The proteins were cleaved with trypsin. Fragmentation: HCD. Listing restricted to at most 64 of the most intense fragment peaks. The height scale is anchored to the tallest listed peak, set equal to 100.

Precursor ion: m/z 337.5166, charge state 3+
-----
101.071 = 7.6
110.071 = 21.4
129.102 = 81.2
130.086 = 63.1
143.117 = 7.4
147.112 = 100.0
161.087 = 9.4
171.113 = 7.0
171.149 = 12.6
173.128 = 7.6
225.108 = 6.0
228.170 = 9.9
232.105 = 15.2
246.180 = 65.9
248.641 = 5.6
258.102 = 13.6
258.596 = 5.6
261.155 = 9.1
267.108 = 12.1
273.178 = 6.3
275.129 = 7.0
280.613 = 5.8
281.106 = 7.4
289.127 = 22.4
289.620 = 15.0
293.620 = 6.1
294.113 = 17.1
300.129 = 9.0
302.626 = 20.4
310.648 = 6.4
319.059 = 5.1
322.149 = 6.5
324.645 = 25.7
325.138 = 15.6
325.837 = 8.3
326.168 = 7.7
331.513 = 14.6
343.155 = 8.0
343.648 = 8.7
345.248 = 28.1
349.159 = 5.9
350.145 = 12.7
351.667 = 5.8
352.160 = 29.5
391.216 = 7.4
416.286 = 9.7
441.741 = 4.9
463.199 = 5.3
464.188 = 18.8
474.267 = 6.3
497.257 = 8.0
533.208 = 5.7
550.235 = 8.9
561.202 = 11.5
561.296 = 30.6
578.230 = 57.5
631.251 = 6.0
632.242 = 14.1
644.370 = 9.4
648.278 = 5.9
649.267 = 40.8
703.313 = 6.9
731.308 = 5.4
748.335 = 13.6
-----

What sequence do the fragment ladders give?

The 3+ precursor at m/z 337.5166 corresponds to a neutral mass of 1009.528 Da.

The y series is read from the C-terminus and starts from water plus a proton (19.018):
y1 147.112: +128.094 = K
y2 246.180: +99.068 = V
y3 345.248: +99.068 = V
y4 416.286: +71.038 = A
y6 644.370: +228.084 = a gap consistent with M + P, or N + N
Beyond the last y ion, up to the whole peptide (MH+): 366.17 = a stretch that the mass alone does not identify

Together the steps give [gap 366.17][gap 228.084]AVVK, with each open stretch written as its mass.

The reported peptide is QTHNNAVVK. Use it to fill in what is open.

QTH weighs 366.165, for the gap of 366.17.
NN weighs 228.086, for the gap of 228.084.
Its calculated mass is 1009.530 Da, and the precursor gives 1009.528.

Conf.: confident, 99%
Peak assignments:
* 101.071 = a1
* 110.071 = imm H
* 129.102 = y1-H2O
* 130.086 = y1-NH3
* 143.117 = internal AV-CO
* 147.112 = y1
* 171.113 = internal AV
* 173.128 = y3^2
* 228.170 = y2-H2O
* 232.105 = b4-H2O^2
* 246.180 = y2
* 289.127 = b5-H2O^2
* 289.620 = b5-NH3^2
* 300.129 = internal NNA
* 324.645 = b6-H2O^2
* 325.138 = b6-NH3^2
* 331.513 = p-H2O^3
* 345.248 = y3
* 349.159 = b3-H2O
* 350.145 = b3-NH3
* 391.216 = y7^2
* 416.286 = y4
* 441.741 = y8^2
* 463.199 = b4-H2O
* 464.188 = b4-NH3
* 578.230 = b5-NH3
* 644.370 = y6
* 648.278 = b6-H2O
* 649.267 = b6-NH3
* 748.335 = b7-NH3